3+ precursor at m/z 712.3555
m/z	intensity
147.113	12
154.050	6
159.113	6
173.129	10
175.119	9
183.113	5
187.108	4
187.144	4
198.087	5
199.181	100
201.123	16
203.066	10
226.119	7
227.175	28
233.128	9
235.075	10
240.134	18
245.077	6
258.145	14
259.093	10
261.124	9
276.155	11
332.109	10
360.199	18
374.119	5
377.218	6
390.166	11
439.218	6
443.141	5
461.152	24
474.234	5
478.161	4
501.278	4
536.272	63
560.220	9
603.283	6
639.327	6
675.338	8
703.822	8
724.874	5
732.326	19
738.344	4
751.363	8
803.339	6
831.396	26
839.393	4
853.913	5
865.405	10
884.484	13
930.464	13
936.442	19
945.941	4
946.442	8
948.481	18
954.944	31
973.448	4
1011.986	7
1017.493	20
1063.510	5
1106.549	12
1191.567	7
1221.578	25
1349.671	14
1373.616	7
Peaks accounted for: 147.113 y1, 276.155 y2, 439.218 y3, 536.272 y4, 751.363 y6, 865.405 y7, 936.442 y8, 1106.549 y10, 1221.578 y11, 1349.671 y12, 675.338 y12 2+, 724.874 y13 2+, 853.913 y15 2+, 954.944 y17 2+, 227.175 b2, 258.145 y2-H2O, 945.941 y17-H2O 2+, 199.181 a2, 173.129 internal IS-CO, 183.113 internal IS-H2O, 201.123 internal IS, 203.066 internal SD, 226.119 internal QP, 233.128 internal PY-CO, 245.077 internal DE, 259.093 internal EE, 261.124 internal PY, 332.109 internal SDE, 374.119 internal DEE, 390.166 internal PYE, 461.152 internal SDEE, 946.442 y17-H2O 2+ isotope
Call: IISDEEVKDGIANSQPYEK
Chance of being right: 99%
Runners-up: -
Modified residues: none | Precursor mass error: +0.8 ppm | Explained intensity: 64% | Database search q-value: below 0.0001 | Source protein: Glutamate synthase [NADPH] large chain (gltB, B6EKZ4) | Species: Aliivibrio salmonicida | Residues whose order the peaks leave open: S3-D4, G10-I11, S14-Q15
Apparently also in the isolation window: SM[+15.9949]QDPISDM[+15.9949]LTR/2 at m/z 713.32, with 175.119 y1, 235.075 b2, 478.161 b4, 738.344 y6, 948.481 y8, 1063.510 y9, 1191.567 y10

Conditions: This sample is of Aliivibrio salmonicida LFI1238 origin. Sample details: strain: LFI1238; medium: minimal medium with 1% beta-chitin as sole carbon source; time: mid-exponential phase. Protease used: trypsin. Mass spectrometer: Q Exactive. Fragmentation method: HCD.